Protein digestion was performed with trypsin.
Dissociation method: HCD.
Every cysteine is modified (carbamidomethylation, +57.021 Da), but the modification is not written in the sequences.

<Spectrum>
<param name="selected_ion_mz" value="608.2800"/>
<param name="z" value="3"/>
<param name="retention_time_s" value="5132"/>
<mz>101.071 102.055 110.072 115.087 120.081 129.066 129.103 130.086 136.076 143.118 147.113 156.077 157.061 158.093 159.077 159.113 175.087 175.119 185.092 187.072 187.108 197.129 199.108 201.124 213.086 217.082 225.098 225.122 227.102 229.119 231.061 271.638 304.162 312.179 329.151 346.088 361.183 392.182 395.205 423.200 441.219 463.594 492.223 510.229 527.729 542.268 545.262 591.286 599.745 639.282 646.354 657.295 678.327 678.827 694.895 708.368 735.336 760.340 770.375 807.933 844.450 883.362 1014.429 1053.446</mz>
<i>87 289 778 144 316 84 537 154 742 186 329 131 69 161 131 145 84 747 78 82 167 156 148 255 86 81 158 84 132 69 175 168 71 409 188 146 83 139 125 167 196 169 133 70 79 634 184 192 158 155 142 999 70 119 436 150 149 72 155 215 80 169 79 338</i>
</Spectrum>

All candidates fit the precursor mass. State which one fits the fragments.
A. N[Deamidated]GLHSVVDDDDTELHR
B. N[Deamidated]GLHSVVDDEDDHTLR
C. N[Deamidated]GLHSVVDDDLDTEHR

Selected: C, N[Deamidated]GLHSVVDDDLDTEHR. Count of matched b and y ions: 8 for A, 5 for B and 12 for C.

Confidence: 99%
Fragment assignments: 102.055 imm E | 110.072 imm H | 158.093 y1-NH3 | 159.113 internal SV-CO | 175.119 y1 | 187.108 internal SV | 201.124 internal DL-CO | 217.082 internal DT | 225.098 internal HS | 229.119 internal DL | 231.061 internal DD | 271.638 y4²⁺ | 312.179 y2 | 329.151 y5²⁺ | 346.088 internal DDD | 395.205 a4 | 423.200 b4 | 441.219 y3 | 492.223 b5-H2O | 510.229 b5 | 542.268 y4 | 591.286 b6-H2O | 639.282 y5-H2O | 657.295 y5 | 708.368 b7 | 760.340 y13-H2O²⁺ | 770.375 y6 | 1053.446 b10